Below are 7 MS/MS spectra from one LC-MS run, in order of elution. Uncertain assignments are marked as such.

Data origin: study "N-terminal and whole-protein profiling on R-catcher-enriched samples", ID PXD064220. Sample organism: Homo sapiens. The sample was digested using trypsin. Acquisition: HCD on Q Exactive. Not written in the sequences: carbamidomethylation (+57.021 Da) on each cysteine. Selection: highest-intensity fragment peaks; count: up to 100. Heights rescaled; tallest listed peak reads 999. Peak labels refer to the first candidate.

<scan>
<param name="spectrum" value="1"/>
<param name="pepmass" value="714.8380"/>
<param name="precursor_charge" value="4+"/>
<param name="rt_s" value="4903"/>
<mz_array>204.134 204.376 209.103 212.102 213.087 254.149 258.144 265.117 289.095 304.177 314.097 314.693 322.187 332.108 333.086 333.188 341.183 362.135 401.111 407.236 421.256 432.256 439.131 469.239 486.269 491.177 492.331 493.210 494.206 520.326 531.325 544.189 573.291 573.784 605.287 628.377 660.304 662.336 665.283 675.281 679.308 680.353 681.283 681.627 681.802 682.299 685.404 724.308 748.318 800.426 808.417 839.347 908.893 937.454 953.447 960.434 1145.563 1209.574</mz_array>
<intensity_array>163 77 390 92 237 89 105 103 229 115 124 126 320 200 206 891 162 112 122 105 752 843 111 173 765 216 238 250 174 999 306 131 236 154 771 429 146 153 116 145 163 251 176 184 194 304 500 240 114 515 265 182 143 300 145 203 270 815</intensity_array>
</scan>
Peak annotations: 486.269 [y4] | 748.318 [y6] | 1209.574 [y10] | 605.287 [y10++] | 209.103 [b2] | 322.187 [b3] | 421.256 [b4] | 520.326 [b5] | 680.353 [b6] | 808.417 [b7] | 937.454 [b8] | 469.239 [b8++] | 258.144 [y2-NH3] | 1145.563 [y10-CH4SO] | 573.291 [y10-CH4SO++] | 304.177 [b3-H2O] | 662.336 [b6-H2O] | 492.331 [a5] | 314.097 [int TDD-H2O] | 332.108 [int TDD] | 724.308 [int PLNHM[Oxidation]D]
Peptide call: HAIVVCQETDDTYIPLNHM[Oxidation]DPNQK isolated at M+2
ID confidence: 90%
Share of listed intensity explained: 47%
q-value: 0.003
Protein match: 2-oxoadipate dehydrogenase complex component E1 (DHTKD1, Q96HY7)
Residues: 605-628

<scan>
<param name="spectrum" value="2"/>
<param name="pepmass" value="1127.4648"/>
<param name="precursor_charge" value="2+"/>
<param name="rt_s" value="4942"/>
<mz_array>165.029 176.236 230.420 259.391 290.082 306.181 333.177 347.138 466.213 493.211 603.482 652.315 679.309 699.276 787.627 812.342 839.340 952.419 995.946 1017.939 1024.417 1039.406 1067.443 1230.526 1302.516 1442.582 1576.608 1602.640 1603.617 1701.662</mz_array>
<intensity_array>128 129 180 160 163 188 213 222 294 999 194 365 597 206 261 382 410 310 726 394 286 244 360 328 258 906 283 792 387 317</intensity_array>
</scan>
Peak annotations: 333.177 [y3] | 493.211 [y4] | 679.309 [y6] | 839.340 [y7] | 952.419 [y8] | 1067.443 [y9] | 1230.526 [y10] | 1442.582 [y12] | 1602.640 [y13] | 1701.662 [y14] | 306.181 [b2] | 466.213 [b3] | 652.315 [b5] | 812.342 [b6] | 1024.417 [b8] | 1302.516 [b10] | 290.082 [int CE] | 347.138 [int CSV]
Peptide call: YK[Methyl]CSVCPDYDLCSVCEGK
ID confidence: 90%
Share of listed intensity explained: 69%
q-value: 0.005
Protein match: Sequestosome-1 (SQSTM1, Q13501)
Residues: 140-157

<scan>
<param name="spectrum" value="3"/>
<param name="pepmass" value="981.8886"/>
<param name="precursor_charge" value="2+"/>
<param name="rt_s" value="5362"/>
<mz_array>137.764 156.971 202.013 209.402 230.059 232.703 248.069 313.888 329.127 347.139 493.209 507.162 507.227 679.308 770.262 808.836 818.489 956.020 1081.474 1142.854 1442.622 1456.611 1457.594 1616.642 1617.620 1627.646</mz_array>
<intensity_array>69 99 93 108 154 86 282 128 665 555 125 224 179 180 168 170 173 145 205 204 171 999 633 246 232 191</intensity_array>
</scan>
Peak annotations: no assignments
Peptide call: none found

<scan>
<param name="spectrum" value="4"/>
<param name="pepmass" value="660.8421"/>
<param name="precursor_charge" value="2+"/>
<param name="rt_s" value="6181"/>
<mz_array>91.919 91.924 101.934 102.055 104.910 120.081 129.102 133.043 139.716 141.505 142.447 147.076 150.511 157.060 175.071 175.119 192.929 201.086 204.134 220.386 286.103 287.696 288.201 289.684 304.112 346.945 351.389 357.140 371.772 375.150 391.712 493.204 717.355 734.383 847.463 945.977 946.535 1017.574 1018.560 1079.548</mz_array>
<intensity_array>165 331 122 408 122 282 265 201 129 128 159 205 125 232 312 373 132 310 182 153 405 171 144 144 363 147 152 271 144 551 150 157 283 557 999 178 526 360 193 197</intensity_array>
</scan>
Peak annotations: 175.119 [y1] | 288.201 [y2] | 734.383 [y5] | 847.463 [y6] | 946.535 [y7] | 1017.574 [y8] | 175.071 [b2] | 304.112 [b3] | 375.150 [b4] | 717.355 [y5-NH3] | 157.060 [b2-H2O] | 286.103 [b3-H2O] | 357.140 [b4-H2O] | 147.076 [a2] | 201.086 [int EA] | 102.055 [imm(E)]
Peptide call: SSEAVIW[Dioxidation]EVLR
ID confidence: 85%
Share of listed intensity explained: 60%
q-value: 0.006
Protein match: Melanoma-associated antigen D2 (MAGED2, Q9UNF1)
Residues: 386-396

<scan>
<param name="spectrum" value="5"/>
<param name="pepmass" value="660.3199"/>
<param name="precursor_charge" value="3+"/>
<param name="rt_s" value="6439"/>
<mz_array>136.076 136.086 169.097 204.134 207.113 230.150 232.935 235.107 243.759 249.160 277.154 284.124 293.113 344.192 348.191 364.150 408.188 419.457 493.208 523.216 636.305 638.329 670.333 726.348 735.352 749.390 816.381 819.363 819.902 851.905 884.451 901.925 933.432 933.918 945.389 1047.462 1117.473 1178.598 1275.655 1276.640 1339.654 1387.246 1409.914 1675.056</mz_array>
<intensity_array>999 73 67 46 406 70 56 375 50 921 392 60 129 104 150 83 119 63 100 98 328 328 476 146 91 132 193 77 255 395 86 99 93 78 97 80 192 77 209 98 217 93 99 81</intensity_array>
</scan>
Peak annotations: 408.188 [y3] | 523.216 [y4] | 636.305 [y5] | 749.390 [y6] | 1339.654 [y12] | 670.333 [y12++] | 816.381 [y14++] | 851.905 [y15++] | 933.432 [y16++] | 277.154 [b2] | 348.191 [b3] | 945.389 [b8] | 1117.473 [b10] | 230.150 [y2-CH4SO] | 344.192 [y3-CH4SO] | 1178.598 [y11-CH4SO] | 1275.655 [y12-CH4SO] | 638.329 [y12-CH4SO++] | 726.348 [y13-NH3++] | 819.902 [y15-CH4SO++] | 249.160 [a2] | 169.097 [int PA] | 207.113 [int YA-CO] | 235.107 [int YA] | 293.113 [int YE] | 364.150 [int AYE] | 136.076 [imm(Y)]
Peptide call: LYAYEPADTALLLDNM[Oxidation]K with a sodium ion in place of a proton (+21.982 Da); the site is not settled
ID confidence: 90%
Protein match: Anterior gradient protein 2 homolog (AGR2, O95994)
Residues: 149-165

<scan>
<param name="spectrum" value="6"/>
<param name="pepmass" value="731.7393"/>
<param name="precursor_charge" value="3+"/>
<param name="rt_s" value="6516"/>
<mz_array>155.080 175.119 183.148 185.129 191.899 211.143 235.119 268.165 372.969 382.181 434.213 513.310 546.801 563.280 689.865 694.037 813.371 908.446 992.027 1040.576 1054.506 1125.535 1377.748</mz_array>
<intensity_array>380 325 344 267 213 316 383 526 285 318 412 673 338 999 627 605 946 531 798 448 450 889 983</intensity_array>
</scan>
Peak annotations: 175.119 [y1] | 563.280 [y5] | 813.371 [y7] | 1054.506 [y9] | 1377.748 [y12] | 211.143 [b2] | 268.165 [b3] | 513.310 [b10++] | 908.446 [y8-H2O] | 183.148 [a2] | 155.080 [int PG] | 235.119 [int PH]
Peptide call: IPGLLSPHPLLQLSYTATDR isolated at M+1
ID confidence: 65%
Other contenders: IPGLLSPHPLLQ[Deamidated]LSYTATDR, 15%
Deamidation and a 13C precursor both add about 1 Da.
Protein match: Fatty acid synthase (FASN, P49327)
Residues: 1256-1275

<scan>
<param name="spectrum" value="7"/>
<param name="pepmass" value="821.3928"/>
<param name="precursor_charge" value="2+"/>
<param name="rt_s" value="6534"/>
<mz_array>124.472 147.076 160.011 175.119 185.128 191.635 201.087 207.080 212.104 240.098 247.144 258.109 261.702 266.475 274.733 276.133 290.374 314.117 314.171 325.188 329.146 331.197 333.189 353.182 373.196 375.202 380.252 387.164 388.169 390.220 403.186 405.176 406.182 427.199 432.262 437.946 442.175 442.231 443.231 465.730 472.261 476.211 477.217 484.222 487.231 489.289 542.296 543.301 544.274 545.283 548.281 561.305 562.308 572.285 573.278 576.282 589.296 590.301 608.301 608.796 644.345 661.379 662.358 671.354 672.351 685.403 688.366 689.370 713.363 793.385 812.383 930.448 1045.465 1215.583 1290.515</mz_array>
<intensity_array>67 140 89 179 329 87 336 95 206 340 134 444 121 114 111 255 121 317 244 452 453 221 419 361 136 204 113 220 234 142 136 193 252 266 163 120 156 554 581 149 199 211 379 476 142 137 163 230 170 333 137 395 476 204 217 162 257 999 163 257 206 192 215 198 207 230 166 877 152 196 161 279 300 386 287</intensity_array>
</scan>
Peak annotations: 175.119 [y1] | 662.358 [y6] | 793.385 [y7] | 930.448 [y8] | 465.730 [y8++] | 1045.465 [y9] | 1215.583 [y11] | 608.301 [y11++] | 713.363 [y13++] | 314.117 [b3] | 427.199 [b4] | 484.222 [b5] | 644.345 [y6-H2O] | 812.383 [prec-H2O++]
Peptide call: [Formyl]-MGPLGLDHMASSIER
ID confidence: 85%
Share of listed intensity explained: 18%
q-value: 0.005
Protein match: Heterogeneous nuclear ribonucleoprotein M (HNRNPM, P52272)
Residues: 457-471